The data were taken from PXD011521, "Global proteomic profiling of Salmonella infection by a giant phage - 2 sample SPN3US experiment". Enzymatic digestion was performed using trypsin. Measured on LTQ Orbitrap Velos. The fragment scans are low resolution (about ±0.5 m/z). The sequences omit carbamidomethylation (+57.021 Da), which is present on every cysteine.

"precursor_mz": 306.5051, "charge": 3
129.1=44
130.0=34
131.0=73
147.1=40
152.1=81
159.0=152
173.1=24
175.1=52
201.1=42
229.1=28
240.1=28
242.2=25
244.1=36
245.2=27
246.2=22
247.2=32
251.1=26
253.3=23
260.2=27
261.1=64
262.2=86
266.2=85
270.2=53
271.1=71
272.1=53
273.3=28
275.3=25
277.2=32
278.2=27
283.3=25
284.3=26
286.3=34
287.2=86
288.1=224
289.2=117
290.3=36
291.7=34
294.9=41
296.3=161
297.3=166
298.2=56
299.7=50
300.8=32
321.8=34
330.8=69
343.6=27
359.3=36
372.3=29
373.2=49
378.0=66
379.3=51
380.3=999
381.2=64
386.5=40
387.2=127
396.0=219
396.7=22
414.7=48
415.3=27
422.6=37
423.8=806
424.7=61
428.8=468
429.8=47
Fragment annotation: 147.1 [y(1)] | 152.1 [y(2)^2+] | 266.2 [y(4)^2+] | 380.3 [y(6)^2+] | 423.8 [y(7)^2+] | 159.0 [b(2)] | 387.2 [b(4)]
Top candidate: ASVEIDRK
Confidence in the match: 99%
Precursor error: -4.7 ppm
Explained intensity: 40%
Bond coverage: 5 of 7
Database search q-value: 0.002